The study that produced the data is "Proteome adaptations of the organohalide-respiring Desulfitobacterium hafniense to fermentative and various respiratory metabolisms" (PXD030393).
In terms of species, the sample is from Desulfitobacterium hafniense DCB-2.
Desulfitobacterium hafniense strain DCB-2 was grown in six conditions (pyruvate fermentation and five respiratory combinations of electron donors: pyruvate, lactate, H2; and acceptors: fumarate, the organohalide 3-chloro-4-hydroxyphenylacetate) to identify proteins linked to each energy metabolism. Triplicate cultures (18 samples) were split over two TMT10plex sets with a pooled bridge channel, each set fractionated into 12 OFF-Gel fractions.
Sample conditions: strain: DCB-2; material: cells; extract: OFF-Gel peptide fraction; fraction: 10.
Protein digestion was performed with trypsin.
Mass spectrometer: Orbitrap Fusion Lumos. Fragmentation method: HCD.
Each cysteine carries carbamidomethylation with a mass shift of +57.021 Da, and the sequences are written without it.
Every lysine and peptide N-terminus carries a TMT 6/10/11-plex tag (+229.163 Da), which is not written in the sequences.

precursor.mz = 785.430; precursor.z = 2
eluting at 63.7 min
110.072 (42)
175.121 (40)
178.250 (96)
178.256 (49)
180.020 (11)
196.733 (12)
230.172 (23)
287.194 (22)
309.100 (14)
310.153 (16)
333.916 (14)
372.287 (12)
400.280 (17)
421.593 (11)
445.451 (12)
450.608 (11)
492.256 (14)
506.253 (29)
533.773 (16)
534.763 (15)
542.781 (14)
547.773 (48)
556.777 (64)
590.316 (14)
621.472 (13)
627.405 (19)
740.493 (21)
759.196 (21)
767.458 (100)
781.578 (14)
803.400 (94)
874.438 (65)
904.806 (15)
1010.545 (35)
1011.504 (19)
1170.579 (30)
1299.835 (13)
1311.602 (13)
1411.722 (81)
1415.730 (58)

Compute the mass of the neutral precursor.
The expression (m/z − 1.00728) × 2 evaluates to 1568.845 Da.

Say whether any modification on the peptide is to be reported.
The answer is no.

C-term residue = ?
Arginine, R.

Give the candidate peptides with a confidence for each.
GICGADAHTIVAR (high)

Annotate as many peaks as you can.
imm H (110.072), y_1 (175.121), cleaved tag (230.172), b_1 (287.194), int(AHT) (310.153), a_2 (372.287), b_2 (400.280), b_8++ (506.253), b_9-H2O++ (547.773), b_9++ (556.777), y_7 (767.458), b_6 (803.400), b_7 (874.438), y_10 (1010.545), b_8 (1011.504), y_11 (1170.579)

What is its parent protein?
Carbon monoxide dehydrogenase (Dhaf_3792, B8FRP8), residues 66 to 78.